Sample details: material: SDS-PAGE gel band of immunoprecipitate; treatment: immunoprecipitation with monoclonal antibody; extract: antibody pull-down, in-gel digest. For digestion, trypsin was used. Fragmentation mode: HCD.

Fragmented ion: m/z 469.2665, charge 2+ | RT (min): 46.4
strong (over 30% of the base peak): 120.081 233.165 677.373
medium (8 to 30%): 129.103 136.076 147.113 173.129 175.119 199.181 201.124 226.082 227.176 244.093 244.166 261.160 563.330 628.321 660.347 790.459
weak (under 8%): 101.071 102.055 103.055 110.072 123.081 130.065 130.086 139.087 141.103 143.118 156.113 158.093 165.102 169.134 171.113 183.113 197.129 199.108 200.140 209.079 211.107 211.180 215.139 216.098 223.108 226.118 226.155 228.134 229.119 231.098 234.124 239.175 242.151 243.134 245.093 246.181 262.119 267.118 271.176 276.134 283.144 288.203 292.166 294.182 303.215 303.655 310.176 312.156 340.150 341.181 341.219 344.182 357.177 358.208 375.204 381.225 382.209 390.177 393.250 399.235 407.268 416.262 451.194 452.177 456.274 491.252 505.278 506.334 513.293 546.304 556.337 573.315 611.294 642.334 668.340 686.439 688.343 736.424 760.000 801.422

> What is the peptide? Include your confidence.
FINFQLR [99%]

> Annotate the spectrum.
imm. Q (101.071), imm. F (120.081), y1-NH3 (158.093), y1 (175.119), int. IN-CO (200.140), int. IN (228.134), a2 (233.165), int. NF-CO (234.124), int. QL (242.151), b2 (261.160), int. NF (262.119), y2-NH3 (271.176), int. FQ (276.134), y2 (288.203), b3 (375.204), int. NFQ (390.177), y3-NH3 (399.235), y3 (416.262), y4-NH3 (546.304), y4 (563.330), y5-NH3 (660.347), y5 (677.373), y6 (790.459)
Likely interfering peptide: RLWGDIYFNPK, charge 3, m/z 470.25; its peaks: y1 (147.113), y2 (244.166), y3 (358.208), b3 (456.274), y4 (505.278), b4 (513.293), b5 (628.321), y5 (668.340)